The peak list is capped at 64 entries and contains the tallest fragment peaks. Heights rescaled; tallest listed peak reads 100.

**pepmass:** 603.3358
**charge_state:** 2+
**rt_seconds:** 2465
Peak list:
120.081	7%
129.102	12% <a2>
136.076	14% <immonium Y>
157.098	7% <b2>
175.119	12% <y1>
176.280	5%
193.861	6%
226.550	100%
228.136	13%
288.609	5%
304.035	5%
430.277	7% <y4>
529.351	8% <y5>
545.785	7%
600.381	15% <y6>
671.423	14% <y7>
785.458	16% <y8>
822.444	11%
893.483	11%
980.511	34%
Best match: VGTYNAAVLAAR
Estimated confidence: very high, 99%
PTMs: none; Calculated mass: 1204.6564 Da; Precursor error: +0.5 ppm; Share of listed intensity explained: 34%; Bonds covered: 7 of 11; Protein match: Methylthioribose-1-phosphate isomerase (MRI1, S8DYY0); Residues: 269-280; Order not shown by the fragments: V1-G2, T3-Y4, L9-A11

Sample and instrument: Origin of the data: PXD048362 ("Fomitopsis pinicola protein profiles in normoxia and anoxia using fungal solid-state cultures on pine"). This one is from Fomitopsis pinicola. The enzyme used for digestion was trypsin. Mass spectrometer used: Orbitrap Exploris 480.